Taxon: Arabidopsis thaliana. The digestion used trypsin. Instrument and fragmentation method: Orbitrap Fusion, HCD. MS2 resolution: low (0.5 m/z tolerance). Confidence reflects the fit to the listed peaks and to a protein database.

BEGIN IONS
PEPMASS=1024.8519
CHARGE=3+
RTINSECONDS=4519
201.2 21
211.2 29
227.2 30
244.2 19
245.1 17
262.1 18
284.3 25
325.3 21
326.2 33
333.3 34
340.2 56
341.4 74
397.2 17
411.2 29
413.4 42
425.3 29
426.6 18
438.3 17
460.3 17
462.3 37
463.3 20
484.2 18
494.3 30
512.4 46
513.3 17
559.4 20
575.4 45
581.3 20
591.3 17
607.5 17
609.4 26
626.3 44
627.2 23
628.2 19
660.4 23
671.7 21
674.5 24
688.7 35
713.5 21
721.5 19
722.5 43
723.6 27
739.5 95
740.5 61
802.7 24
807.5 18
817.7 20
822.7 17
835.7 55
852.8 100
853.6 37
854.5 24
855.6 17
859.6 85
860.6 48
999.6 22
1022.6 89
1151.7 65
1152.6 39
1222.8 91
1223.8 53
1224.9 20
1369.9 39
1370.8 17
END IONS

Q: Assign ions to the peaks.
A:
262.1  y2 +SR
333.3  y3 +A
462.3  y4 +E
575.4  y5 +I
674.5  y6 +V
859.6  y8 +GQ
1022.6  y9 +Y
1151.7  y10 +E
1222.8  y11 +A
1369.9  y12 +F
284.3  b3 +SPV
413.4  b4 +E
512.4  b5 +V
626.3  b6 +N
739.5  b7 +L
852.8  b16++
244.2  y2-H2O
494.3  b5-H2O
609.4  b6-NH3
721.5  b7-H2O
513.3  b5 isotope
627.2  b6 isotope
860.6  y8 isotope
1152.6  y10 isotope
1223.8  y11 isotope

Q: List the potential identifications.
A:
1) SPVEVNLIPIEATPENFAEYGQVIEASR (0.99)

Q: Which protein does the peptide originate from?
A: At2g35830/F11F19.26 (At2g35830, Q9SJ67), residues 4 to 31 (not unique: other genes encoding it, 1).

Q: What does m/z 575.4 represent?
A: It is y5 at m/z 575.4: the last 5 residues (IEASR), charge 1+.